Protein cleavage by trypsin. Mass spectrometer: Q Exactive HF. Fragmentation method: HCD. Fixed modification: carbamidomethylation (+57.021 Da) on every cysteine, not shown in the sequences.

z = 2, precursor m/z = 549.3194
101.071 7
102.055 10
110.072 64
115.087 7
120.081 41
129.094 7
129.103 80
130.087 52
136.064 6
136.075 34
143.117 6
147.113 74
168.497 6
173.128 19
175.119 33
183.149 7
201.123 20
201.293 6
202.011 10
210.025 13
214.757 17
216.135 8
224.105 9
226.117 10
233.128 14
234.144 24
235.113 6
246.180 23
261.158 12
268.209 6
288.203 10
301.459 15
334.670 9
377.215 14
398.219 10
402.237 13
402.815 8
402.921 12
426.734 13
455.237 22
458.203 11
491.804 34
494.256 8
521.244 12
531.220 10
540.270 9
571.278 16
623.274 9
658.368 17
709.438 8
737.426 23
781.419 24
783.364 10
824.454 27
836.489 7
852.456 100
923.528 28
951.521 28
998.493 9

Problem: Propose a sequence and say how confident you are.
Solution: DGERLPLAVK - high

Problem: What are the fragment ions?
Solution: y1 at 147.113; y2 at 246.180; y9^2 at 491.804; b4 at 458.203; b5 at 571.278; b6^2 at 334.670; b7 at 781.419; b8 at 852.456; b8^2 at 426.734; b9 at 951.521; y1-18 at 129.103; y1-17 at 130.087; a9 at 923.528; Imm-E at 102.055